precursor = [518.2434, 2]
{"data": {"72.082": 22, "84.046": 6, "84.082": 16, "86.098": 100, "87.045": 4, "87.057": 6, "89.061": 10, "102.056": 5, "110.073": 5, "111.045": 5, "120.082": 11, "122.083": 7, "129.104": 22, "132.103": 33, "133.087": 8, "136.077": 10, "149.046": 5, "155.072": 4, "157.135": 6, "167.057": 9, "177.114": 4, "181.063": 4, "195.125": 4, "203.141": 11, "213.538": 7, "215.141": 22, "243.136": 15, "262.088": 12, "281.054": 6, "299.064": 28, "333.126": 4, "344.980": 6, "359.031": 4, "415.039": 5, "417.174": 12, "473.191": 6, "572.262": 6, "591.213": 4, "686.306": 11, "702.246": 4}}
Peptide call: IEDDVNM(+15.99)AI
P(correct): 99%
Mods: oxidation on M7; Molecular formula: C42H70N10O18S; Precursor error: +12.8 ppm; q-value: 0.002; From protein: DNA replication licensing factor MCM2 (MCM2, P49736); Location: 787-795; Measured neutral mass: 1034.472 Da; Order taken from the database: I1-E2
Fragment assignments: {"immonium L/I": 86.098, "y1": 132.103, "a2": 215.141, "immonium V": 72.082, "b2": 243.136, "int. NM(+15.99)": 262.088, "y2": 203.141, "b6": 686.306, "b5": 572.262, "immonium N": 87.057, "immonium E-H2O": 84.046, "b4": 473.191, "immonium E": 102.056, "int. NM(+15.99)A": 333.126}

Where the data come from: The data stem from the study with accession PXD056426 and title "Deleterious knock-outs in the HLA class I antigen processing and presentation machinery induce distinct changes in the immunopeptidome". The sample comes from Homo sapiens. Experimental condition: strain: HAP1; material: cultured cells; extract: HLA class I immunopeptides (W6/32 immunoprecipitation). Note that the peptides were measured with no protease digestion. The instrument was Q Exactive HF, and the fragmentation method was HCD.